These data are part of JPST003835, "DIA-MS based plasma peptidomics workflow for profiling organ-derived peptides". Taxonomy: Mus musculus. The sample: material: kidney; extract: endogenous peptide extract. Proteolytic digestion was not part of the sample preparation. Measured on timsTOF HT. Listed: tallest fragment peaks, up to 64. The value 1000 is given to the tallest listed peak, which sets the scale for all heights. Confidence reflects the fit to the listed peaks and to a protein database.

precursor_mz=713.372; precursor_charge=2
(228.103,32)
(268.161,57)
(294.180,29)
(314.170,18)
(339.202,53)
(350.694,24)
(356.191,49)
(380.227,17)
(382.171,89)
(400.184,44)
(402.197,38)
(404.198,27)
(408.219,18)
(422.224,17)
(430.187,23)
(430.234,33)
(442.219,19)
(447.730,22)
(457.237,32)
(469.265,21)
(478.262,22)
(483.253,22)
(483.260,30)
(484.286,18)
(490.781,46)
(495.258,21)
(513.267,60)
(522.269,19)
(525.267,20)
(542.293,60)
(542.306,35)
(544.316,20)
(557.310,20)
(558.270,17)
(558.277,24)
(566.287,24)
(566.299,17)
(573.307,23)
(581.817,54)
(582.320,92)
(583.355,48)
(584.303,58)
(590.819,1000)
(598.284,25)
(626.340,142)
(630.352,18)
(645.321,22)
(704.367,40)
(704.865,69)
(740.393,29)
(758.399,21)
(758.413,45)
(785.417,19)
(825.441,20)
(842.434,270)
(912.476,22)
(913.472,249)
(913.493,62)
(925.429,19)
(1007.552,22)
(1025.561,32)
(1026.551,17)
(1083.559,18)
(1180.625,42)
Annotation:
int. APGI	339.202
y3	356.191
b5-H2O	382.171
b5	400.184
y9(2+)	457.237
int. PGIAGS	483.253
y4	484.286
b6-H2O	495.258
b6	513.267
y11(2+)	542.293
b7-H2O	566.299
y12-H2O(2+)	581.817
y5	583.355
b7	584.303
y12(2+)	590.819
y13(2+)	626.340
p-H2O(2+)	704.367
p-NH3(2+)	704.865
y7	785.417
y8	842.434
y9	913.472
y10	1026.551
y12	1180.625
Interpretation: SSAPGIAGSDVKSLH (0.99)
Intensity explained: 68% | Bonds covered: 10 of 14 | Protein match: Ribosome-releasing factor 2, mitochondrial (Gfm2, Q8R2Q4) | Location: 46-60 | Precursor neutral mass: 1424.729 Da